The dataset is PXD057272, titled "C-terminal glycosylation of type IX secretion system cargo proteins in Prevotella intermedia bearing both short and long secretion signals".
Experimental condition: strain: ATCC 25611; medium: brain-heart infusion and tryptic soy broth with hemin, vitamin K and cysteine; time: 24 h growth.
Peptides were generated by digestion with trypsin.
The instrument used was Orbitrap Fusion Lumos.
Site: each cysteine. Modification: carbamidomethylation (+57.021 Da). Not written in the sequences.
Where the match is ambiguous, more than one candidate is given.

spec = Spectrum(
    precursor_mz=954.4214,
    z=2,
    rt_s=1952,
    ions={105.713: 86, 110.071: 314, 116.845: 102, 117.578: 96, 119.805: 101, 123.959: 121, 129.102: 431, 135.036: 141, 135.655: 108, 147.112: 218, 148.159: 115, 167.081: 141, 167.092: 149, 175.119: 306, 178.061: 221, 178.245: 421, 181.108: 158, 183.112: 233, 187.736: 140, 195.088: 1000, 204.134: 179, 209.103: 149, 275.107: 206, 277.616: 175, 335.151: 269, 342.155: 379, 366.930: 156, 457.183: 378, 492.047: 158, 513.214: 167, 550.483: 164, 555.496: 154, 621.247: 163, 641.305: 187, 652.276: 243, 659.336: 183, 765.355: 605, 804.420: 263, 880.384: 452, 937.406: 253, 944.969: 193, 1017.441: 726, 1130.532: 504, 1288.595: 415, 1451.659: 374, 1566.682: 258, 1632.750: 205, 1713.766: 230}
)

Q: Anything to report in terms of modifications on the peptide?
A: No modification to report.

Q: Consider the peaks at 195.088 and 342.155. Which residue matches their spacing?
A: With a residue mass of 147.068, phenylalanine (F) matches the gap of 147.067.

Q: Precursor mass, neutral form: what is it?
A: 1906.828 Da = 2 × (m/z − 1.00728).

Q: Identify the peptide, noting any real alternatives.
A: GHFDYSAIHDLSTECR
Probability: 0.99
Alternatives: n/a

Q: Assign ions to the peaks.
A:
- b2, 195.088
- y8, 1017.441
- y6, 765.355
- y9, 1130.532
- y7, 880.384
- y11, 1288.595
- b3, 342.155
- b4, 457.183
- y12, 1451.659
- immonium H, 110.071
- y1, 175.119
- y2, 335.151
- y13, 1566.682
- y5, 652.276
- y14, 1713.766
- a2, 167.092